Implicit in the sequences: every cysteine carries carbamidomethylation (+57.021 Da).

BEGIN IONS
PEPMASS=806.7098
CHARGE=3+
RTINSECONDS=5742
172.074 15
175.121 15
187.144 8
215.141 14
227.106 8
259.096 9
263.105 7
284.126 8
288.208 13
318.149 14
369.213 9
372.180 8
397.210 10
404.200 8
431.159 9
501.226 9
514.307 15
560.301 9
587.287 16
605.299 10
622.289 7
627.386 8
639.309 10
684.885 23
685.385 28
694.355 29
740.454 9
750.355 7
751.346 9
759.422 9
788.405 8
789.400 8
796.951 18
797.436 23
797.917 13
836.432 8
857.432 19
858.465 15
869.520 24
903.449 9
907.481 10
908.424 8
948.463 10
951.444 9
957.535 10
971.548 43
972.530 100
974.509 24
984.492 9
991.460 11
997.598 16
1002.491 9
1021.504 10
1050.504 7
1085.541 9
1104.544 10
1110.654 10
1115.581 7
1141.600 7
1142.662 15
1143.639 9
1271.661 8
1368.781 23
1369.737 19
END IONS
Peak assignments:
mz,ion
694.355,y6
857.432,y7 +Y
1085.541,y9 +LD
605.299,b5
587.287,b5-H2O
750.355,b6-H2O
Candidate sequences:
  ETFNLYYAESDLDYGTNFQK	0.60
  none of these	0.40
Observed mass: 2417.108 Da

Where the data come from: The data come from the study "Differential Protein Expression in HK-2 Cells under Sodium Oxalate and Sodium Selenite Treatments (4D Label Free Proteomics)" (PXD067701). This sample is of Homo sapiens origin. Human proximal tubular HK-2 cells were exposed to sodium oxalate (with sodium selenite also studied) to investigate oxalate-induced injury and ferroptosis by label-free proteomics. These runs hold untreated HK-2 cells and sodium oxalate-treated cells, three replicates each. Conditions of this sample: strain: HK-2; material: cells; treatment: sodium oxalate. Enzyme: trypsin. Fragmentation: HCD; instrument: Q Exactive.